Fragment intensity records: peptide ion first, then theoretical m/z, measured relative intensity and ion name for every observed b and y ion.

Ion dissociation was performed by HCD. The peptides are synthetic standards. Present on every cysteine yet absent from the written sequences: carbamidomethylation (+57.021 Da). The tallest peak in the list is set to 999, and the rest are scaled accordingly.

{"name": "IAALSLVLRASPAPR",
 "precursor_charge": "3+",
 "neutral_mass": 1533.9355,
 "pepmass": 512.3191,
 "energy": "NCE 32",
 "mz": [175.1190, 185.1284, 256.1656, 369.2496, 377.7196, 434.2616, 440.2616, 456.2816, 483.7958, 527.2936, 540.3378, 548.3478, 583.8538, 598.3307, 640.3959, 675.9144, 711.4330, 1079.6683],
 "RelativeIntensity": [10, 175, 84, 4, 3, 16, 19, 4, 42, 8, 65, 2, 360, 20, 254, 999, 694, 10],
 "assignment": ["y1", "b2", "b3", "b4", "y7++", "y8++", "y4", "b5", "y9++", "y5", "y10++", "b11++", "y11++", "y6", "y12++", "y13++", "y14++", "y10"]}

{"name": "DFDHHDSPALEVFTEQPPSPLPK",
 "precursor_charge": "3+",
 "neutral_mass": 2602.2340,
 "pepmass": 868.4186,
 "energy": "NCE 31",
 "mz": [147.1128, 244.1656, 263.1026, 319.6972, 357.2496, 368.2236, 427.6568, 454.3024, 476.1832, 511.7018, 515.1885, 541.3344, 568.2438, 632.7651, 638.3872, 652.2474, 682.2993, 735.4399, 755.8335, 767.2744, 806.3574, 854.3064, 863.4985, 870.8787, 951.3591, 992.5411, 1022.3962, 1093.5887, 1135.4803, 1240.6572, 1264.5229, 1339.7256, 1363.5913, 1468.7682, 1510.6598, 1740.7500, 1868.8086],
 "RelativeIntensity": [32, 254, 7, 13, 11, 50, 32, 153, 72, 380, 27, 34, 234, 738, 122, 50, 171, 999, 24, 91, 29, 168, 45, 8, 12, 77, 206, 127, 112, 112, 201, 25, 97, 14, 30, 7, 15],
 "assignment": ["y1", "y2", "b2", "y6++", "y3", "y7++", "b7++", "y4", "b8++", "b9++", "b4", "y5", "b10++", "b11++", "y6", "b5", "b12++", "y7", "b13++", "b6", "b14++", "b7", "y8", "b15++", "b8", "y9", "b9", "y10", "b10", "y11", "b11", "y12", "b12", "y13", "b13", "b15", "b16"]}

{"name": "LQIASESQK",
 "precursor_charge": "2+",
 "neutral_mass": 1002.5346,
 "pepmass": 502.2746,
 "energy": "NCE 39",
 "mz": [147.1128, 242.1499, 275.1714, 355.2340, 362.2034, 491.2460, 578.2780, 649.3151, 762.3992, 890.4578],
 "RelativeIntensity": [312, 999, 251, 41, 541, 143, 445, 672, 632, 28],
 "assignment": ["y1", "b2", "y2", "b3", "y3", "y4", "y5", "y6", "y7", "y8"]}

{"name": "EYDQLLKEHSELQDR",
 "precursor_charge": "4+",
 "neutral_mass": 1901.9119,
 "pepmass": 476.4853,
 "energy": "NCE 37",
 "mz": [175.1190, 290.1459, 418.2045, 442.7147, 507.2360, 531.2885, 571.2834, 627.8255, 660.3311, 684.3675, 747.3632, 884.4221, 1013.4647, 1141.5596],
 "RelativeIntensity": [817, 338, 502, 299, 109, 724, 502, 467, 426, 301, 999, 473, 385, 57],
 "assignment": ["y1", "y2", "y3", "y7++", "y8++", "y4", "y9++", "y10++", "y5", "y11++", "y6", "y7", "y8", "y9"]}

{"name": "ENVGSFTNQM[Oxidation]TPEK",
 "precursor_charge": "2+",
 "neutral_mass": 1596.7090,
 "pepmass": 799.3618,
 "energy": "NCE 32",
 "mz": [147.1128, 244.0928, 276.1554, 343.1612, 373.2082, 400.1827, 432.2000, 474.2558, 482.7238, 487.2147, 556.2581, 621.2913, 628.2848, 634.2831, 677.8190, 735.3308, 749.3498, 863.3928, 964.4404, 1111.5088, 1198.5409, 1255.5624, 1354.6307],
 "RelativeIntensity": [109, 999, 61, 97, 699, 35, 12, 252, 12, 24, 27, 186, 4, 6, 14, 5, 113, 257, 392, 219, 153, 401, 53],
 "assignment": ["y1", "b2", "y2", "b3", "y3", "b4", "y7++", "y4", "y8++", "b5", "y9++", "y5", "y11++", "b6", "y12++", "b7", "y6", "y7", "y8", "y9", "y10", "y11", "y12"]}

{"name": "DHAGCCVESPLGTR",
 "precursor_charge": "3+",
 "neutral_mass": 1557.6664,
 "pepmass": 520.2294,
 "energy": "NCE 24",
 "mz": [175.1190, 253.0931, 271.0948, 272.1661, 276.1666, 315.6821, 324.1302, 333.1881, 351.1101, 380.2034, 381.1517, 400.6443, 446.2722, 465.1656, 508.6817, 541.1824, 543.3250, 557.2081, 630.3569, 701.2130, 759.3995, 800.2814, 858.4680, 929.3240, 1016.3560],
 "RelativeIntensity": [22, 51, 48, 421, 9, 213, 15, 202, 232, 13, 13, 210, 130, 184, 107, 147, 948, 31, 990, 623, 999, 356, 78, 240, 106],
 "assignment": ["y1", "b2", "b5++", "y5++", "y2", "y6++", "b3", "y3", "b6++", "y7++", "b4", "b7++", "y4", "b8++", "b9++", "b5", "y5", "b10++", "y6", "b6", "y7", "b7", "y8", "b8", "b9"]}

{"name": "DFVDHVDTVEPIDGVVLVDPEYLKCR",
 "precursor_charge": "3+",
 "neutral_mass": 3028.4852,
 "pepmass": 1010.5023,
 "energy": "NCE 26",
 "mz": [175.1190, 263.1026, 335.1496, 362.1711, 463.2446, 483.2473, 540.7607, 576.3286, 579.2591, 590.2950, 614.2569, 627.7855, 646.8370, 684.3275, 696.3712, 713.3253, 739.3920, 741.8410, 770.3517, 774.4161, 819.8859, 828.3522, 831.9296, 868.4346, 869.4202, 925.9622, 929.4000, 936.9980, 965.4873, 1001.5193, 1028.4684, 1080.5143, 1081.5363, 1101.5774, 1157.5110, 1159.0908, 1179.5826, 1208.6250, 1292.6667, 1367.6478, 1391.7351, 1482.6747, 1539.6962, 1547.8251, 1638.7646, 1662.8519, 1737.8330],
 "RelativeIntensity": [77, 79, 68, 22, 88, 999, 115, 61, 50, 155, 173, 157, 244, 80, 173, 250, 80, 65, 438, 83, 353, 100, 32, 27, 211, 72, 77, 166, 932, 84, 269, 545, 427, 58, 659, 114, 450, 39, 363, 64, 241, 69, 104, 29, 94, 44, 48],
 "assignment": ["y1", "b2", "y2", "b3", "y3", "y7++", "y8++", "y4", "b10++", "y9++", "b5", "b11++", "y10++", "b12++", "y11++", "b6", "y5", "b13++", "b14++", "y13++", "b15++", "b7", "y14++", "y6", "b16++", "b17++", "b8", "y16++", "y7", "y17++", "b9", "y8", "b20++", "y19++", "b10", "y20++", "y9", "y21++", "y10", "b12", "y11", "b13", "b14", "y13", "b15", "y14", "b16"]}

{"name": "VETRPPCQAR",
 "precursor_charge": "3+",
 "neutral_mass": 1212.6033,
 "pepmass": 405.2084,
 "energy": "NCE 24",
 "mz": [175.1190, 229.1183, 246.1561, 364.6790, 374.2146, 442.7296, 484.7346, 493.2534, 534.2453, 557.7747, 631.2980, 728.3508],
 "RelativeIntensity": [13, 86, 3, 30, 4, 28, 13, 999, 2, 843, 8, 53],
 "assignment": ["y1", "b2", "y2", "y6++", "y3", "y7++", "b8++", "y8++", "y4", "y9++", "y5", "y6"]}

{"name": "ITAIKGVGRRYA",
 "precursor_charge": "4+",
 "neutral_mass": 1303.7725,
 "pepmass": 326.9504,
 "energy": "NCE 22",
 "mz": [215.1390, 286.1761, 302.8471, 311.6746, 340.5418, 361.2088, 364.2209, 389.7196, 397.9034, 453.7670, 510.3091, 545.8276],
 "RelativeIntensity": [12, 4, 6, 5, 59, 5, 188, 154, 999, 263, 390, 103],
 "assignment": ["b2", "b3", "y8+++", "y5++", "y9+++", "y6++", "y10+++", "y7++", "y11+++", "y8++", "y9++", "y10++"]}

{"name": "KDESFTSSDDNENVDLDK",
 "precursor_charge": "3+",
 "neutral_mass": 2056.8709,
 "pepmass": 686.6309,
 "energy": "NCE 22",
 "mz": [147.1128, 262.1397, 375.2238, 490.2508, 556.7225, 589.3192, 607.2722, 613.7440, 632.2704, 678.2653, 703.3621, 708.3199, 784.8210, 795.3519, 832.4047, 882.3840, 946.4476, 997.4109, 1061.4746, 1112.4379, 1176.5015],
 "RelativeIntensity": [354, 661, 176, 894, 161, 340, 578, 123, 165, 758, 999, 817, 220, 512, 551, 216, 317, 197, 249, 277, 156],
 "assignment": ["y1", "y2", "y3", "y4", "b10++", "y5", "b5", "b11++", "y11++", "b12++", "y6", "b6", "b14++", "b7", "y7", "b8", "y8", "b9", "y9", "b10", "y10"]}

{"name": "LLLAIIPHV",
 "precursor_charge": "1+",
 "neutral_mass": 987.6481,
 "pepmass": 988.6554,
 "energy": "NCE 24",
 "mz": [255.1452, 340.2595, 352.1979, 411.2966, 465.2820, 524.3807, 578.3661, 637.4647, 649.4032, 734.5175, 762.4872, 871.5764],
 "RelativeIntensity": [27, 16, 999, 106, 112, 415, 23, 361, 22, 21, 23, 69],
 "assignment": ["y2", "b3", "y3", "b4", "y4", "b5", "y5", "b6", "y6", "b7", "y7", "b8"]}

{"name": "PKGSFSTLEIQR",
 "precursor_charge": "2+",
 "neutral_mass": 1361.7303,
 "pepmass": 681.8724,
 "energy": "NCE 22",
 "mz": [175.1190, 226.1550, 283.1765, 303.1775, 370.2085, 416.2616, 517.2769, 545.3042, 604.3090, 633.3461, 658.3882, 705.3566, 759.4359, 818.4407, 846.4680, 947.4833, 993.5364, 1080.5684, 1137.5898, 1188.6259],
 "RelativeIntensity": [82, 875, 72, 69, 101, 105, 123, 94, 66, 619, 106, 49, 92, 76, 260, 86, 185, 111, 999, 43],
 "assignment": ["y1", "b2", "b3", "y2", "b4", "y3", "b5", "y4", "b6", "y11++", "y5", "b7", "y6", "b8", "y7", "b9", "y8", "y9", "y10", "b11"]}

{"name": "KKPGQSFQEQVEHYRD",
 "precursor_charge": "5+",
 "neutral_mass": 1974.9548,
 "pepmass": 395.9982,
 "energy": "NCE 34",
 "mz": [129.1022, 134.0448, 206.1394, 257.1972, 270.1686, 290.1459, 295.6377, 313.6847, 360.1590, 387.2189, 409.6932, 451.2481, 453.2092, 473.7225, 515.7695, 538.2438, 539.3300, 590.2681, 626.3621, 719.3107, 719.3233, 773.4304, 818.3792],
 "RelativeIntensity": [999, 112, 11, 96, 11, 173, 430, 103, 92, 198, 184, 49, 502, 32, 22, 31, 38, 426, 53, 296, 296, 14, 88],
 "assignment": ["b2++", "y1", "b4++", "b2", "b5++", "y2", "y4++", "b6++", "y5++", "b7++", "y6++", "b8++", "y3", "y7++", "b9++", "y8++", "b5", "y4", "b6", "y5", "y11++", "b7", "y6"]}

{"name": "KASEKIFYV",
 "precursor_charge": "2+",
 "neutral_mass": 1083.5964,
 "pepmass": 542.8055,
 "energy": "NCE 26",
 "mz": [118.0863, 200.1394, 281.1496, 287.1714, 402.7343, 416.2140, 428.2180, 484.2660, 544.3090, 657.3930, 669.3970, 798.4396, 804.4614, 885.4716, 956.5088, 967.5247],
 "RelativeIntensity": [138, 199, 999, 61, 162, 161, 119, 860, 171, 392, 94, 80, 734, 518, 624, 185],
 "assignment": ["y1", "b2", "y2", "b3", "b7++", "b4", "y3", "b8++", "b5", "b6", "y5", "y6", "b7", "y7", "y8", "b8"]}